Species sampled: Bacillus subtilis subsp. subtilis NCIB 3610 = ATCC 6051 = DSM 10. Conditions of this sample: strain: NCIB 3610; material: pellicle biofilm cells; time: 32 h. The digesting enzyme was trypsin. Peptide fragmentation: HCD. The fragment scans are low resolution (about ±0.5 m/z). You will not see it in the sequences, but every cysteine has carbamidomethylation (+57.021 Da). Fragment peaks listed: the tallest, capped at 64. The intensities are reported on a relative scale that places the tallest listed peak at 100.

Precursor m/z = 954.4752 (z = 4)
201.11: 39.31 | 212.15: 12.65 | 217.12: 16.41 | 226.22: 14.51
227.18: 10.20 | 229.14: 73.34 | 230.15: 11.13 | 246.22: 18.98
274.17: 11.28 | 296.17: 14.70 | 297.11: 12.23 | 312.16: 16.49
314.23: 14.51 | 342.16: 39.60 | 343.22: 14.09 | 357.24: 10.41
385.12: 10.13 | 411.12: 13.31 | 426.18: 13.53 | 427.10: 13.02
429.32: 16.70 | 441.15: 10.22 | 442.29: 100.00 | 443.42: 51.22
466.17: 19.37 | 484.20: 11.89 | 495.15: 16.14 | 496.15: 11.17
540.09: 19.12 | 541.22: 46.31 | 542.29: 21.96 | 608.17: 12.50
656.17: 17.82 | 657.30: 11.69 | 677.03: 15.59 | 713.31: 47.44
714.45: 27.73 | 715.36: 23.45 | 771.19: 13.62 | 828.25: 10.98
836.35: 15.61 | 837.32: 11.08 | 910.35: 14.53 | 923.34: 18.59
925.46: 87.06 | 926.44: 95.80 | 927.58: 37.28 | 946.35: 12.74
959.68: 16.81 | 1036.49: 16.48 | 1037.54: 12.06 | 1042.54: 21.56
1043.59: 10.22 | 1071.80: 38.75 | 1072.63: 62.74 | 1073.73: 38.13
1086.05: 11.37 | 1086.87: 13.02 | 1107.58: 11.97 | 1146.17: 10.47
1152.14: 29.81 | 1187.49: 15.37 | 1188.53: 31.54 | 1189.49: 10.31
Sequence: EALEQGLSNVENGGGAFPQVAGIEYTFTLNNKPGHR
Conf.: 90%
Other candidates: none
Mods: none | Elemental formula: C167H256N48O55 | Theoretical neutral mass: 3813.8711 Da | Precursor mass error: +0.2 ppm | Explained intensity: 18% | Cleavages seen: 7 of 35 | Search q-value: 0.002 | From protein: Trifunctional nucleotide phosphoesterase protein YfkN (yfkN, O34313) | Protein positions: 1063-1098 | Species: Bacillus subtilis | Order not shown by the fragments: E1-A2, E4-S8, N9-F17, P18-F27, T28-K32, P33-G34, H35-R36
Labelled peaks: b2+ at 201.11, b3-H2O+ at 296.17, y2+ at 312.16, b3+ at 314.23, y4+ at 466.17, b8+ at 828.25, b9-NH3+ or y26+++ at 925.46, y9+ at 1036.49, y9+ iso1 at 1037.54, y19++ at 1071.80